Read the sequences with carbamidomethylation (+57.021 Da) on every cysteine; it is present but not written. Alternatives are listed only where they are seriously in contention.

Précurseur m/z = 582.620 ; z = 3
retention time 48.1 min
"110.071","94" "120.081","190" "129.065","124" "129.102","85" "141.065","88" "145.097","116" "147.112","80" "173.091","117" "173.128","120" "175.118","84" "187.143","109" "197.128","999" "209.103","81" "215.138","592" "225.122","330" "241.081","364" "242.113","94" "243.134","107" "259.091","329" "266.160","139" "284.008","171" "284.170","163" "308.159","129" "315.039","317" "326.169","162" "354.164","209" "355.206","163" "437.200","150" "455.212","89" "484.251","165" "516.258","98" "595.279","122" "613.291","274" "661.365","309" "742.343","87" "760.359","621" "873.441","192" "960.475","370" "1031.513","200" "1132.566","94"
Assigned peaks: 110.071 Imm-H | 120.081 Imm-F | 129.102 y1-H2O | 145.097 internal TA-CO | 147.112 y1 | 173.091 internal TA | 209.103 internal AH | 215.138 a2 | 225.122 b2-H2O | 241.081 internal EE-H2O | 243.134 b2 | 259.091 internal EE | 266.160 y2-H2O | 284.170 y2 | 354.164 b3-H2O | 355.206 y3 | 484.251 y4 | 516.258 y9++ | 595.279 y5-H2O | 613.291 y5 | 742.343 y6-H2O | 760.359 y6 | 873.441 y7 | 960.475 y8 | 1031.513 y9 | 1132.566 y10
First choice: ELEELTASLFEEAHK, almost certain
PTMs: none
Neutral mass: 1744.838 Da

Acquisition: Organism: Homo sapiens. Fragmented by HCD.